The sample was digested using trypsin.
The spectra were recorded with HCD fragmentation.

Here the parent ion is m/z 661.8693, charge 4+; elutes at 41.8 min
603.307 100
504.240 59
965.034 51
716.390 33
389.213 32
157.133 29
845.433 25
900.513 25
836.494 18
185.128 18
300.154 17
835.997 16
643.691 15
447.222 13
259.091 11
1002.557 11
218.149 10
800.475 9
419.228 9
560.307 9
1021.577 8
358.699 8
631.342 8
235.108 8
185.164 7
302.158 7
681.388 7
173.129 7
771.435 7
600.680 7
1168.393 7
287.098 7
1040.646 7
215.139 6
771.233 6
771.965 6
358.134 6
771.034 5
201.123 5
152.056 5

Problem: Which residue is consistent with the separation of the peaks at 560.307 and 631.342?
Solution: The distance between the peaks is 71.035, which fits the residue mass of alanine (A), 71.037.

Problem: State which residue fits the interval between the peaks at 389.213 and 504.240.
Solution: Gap 115.027: aspartate (D), residue mass 115.027.

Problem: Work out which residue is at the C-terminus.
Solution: It is lysine (K).

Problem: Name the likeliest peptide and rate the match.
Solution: ALDFIASKGVKLVSIGAEEIVDGNAK
Certainty: high
Alternative assignments: -

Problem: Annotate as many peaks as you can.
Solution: y2 at 218.15 | y4 at 389.21 | y5 at 504.24 | y6 at 603.31 | y6²⁺ at 302.16 | y7 at 716.39 | y7²⁺ at 358.70 | y8 at 845.43 | b2 at 185.13 | b3 at 300.15 | b4 at 447.22 | b5 at 560.31 | b6 at 631.34 | b10 at 1002.56 | b15²⁺ at 771.97 | b16²⁺ at 800.48 | b17²⁺ at 836.00 | b18²⁺ at 900.51 | b18³⁺ at 600.68 | b19²⁺ at 965.03 | b19³⁺ at 643.69 | b20²⁺ at 1021.58 | b20³⁺ at 681.39 | y2-NH3 at 201.12 | a2 at 157.13 | a4 at 419.23 | int(EE) at 259.09 | int(DGN) at 287.10 | int(DGNA) at 358.13 | b17²⁺ iso1 at 836.49